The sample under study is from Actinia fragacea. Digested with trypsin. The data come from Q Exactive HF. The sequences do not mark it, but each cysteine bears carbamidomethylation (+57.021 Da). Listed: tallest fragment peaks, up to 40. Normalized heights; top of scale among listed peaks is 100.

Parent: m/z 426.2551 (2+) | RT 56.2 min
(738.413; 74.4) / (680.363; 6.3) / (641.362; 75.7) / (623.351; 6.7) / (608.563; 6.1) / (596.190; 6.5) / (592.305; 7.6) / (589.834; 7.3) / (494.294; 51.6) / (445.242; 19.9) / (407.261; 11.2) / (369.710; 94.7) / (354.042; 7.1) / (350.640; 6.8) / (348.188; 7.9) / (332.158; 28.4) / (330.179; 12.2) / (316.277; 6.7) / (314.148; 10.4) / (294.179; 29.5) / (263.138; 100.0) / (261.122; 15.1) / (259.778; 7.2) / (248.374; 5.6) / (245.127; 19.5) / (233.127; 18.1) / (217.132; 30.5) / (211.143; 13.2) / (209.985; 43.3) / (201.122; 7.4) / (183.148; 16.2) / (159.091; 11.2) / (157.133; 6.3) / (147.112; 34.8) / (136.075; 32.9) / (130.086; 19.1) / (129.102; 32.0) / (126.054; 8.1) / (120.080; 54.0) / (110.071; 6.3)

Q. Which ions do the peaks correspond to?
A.
- 147.112: y_1 +K
- 294.179: y_2 +F
- 407.261: y_3 +L
- 494.294: y_4 +S
- 641.362: y_5 +F
- 738.413: y_6 +P
- 369.710: y_6++
- 211.143: b_2 +IP
- 445.242: b_4 +FS
- 129.102: y_1-H2O
- 130.086: y_1-NH3
- 623.351: y_5-H2O
- 183.148: a_2
- 201.122: int(SL)
- 217.132: int(PF-CO)
- 245.127: int(PF)
- 314.148: int(PFS-H2O)
- 330.179: int(FSL-H2O)
- 332.158: int(PFS)
- 348.188: int(FSL)
- 592.305: int(PFSLF)
- 120.080: immonium F

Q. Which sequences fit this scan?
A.
1) IPFSLFK (secure)

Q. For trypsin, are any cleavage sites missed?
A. No missed cleavages.

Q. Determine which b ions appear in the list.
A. b2 and b4.

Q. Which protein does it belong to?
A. Ropporin-1-like protein (LOC116307209, A0A6P8J159, Actinia tenebrosa), residues 163 to 169.